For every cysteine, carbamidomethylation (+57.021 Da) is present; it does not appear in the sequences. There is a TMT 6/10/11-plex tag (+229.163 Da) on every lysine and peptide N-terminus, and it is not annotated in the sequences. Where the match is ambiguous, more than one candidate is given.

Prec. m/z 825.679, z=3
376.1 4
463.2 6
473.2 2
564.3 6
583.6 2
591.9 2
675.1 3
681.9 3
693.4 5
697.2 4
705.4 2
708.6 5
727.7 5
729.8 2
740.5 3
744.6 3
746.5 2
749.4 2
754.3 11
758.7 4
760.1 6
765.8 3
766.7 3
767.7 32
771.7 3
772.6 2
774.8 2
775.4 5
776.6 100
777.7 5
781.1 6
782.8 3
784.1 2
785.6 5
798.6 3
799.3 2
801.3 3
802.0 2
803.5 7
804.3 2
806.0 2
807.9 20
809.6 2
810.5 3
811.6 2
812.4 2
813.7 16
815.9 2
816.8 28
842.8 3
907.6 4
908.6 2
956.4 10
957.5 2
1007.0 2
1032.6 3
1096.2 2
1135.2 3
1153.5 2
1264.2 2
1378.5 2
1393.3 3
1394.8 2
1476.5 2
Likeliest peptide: DGQT(+79.97)DS(+79.97)AAEESSSQETSK (prob. 0.50); DGQTDS(+79.97)AAEES(+79.97)SSQETSK (prob. 0.25); DGQTDS(+79.97)AAEESS(+79.97)SQETSK (prob. 0.10)
Localization is not certain.
Protein: Peregrin (Brpf1, B2RRD7) | Protein positions: 853-870 | Protein's organism: Mus musculus
Marked peaks for the leading candidate:
376.1: y1
463.2: y2
564.3: y3
693.4: y4
1135.2: b8
1264.2: b9
1393.3: b10
956.4: b15++
1007.0: b16++
776.6: y13-H3PO4++
583.6: b9-H3PO4++
842.8: b14-H3PO4++
816.8: y13-NH3++ or y13-H2O++

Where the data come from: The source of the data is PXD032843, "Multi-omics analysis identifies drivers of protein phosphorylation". Biological source: Mus musculus. Recorded for this sample: strain: Collaborative Cross strains (mixed in multiplex); material: liver; treatment: fasted 6 hours; extract: Fe-NTA phosphopeptide enrichment; multiplexed samples: male and female mice of 58 Collaborative Cross strains plus pooled reference. The proteins underwent trypsin digestion. MS/MS fragmentation: CID. Fragment m/z values are accurate only to about 0.5.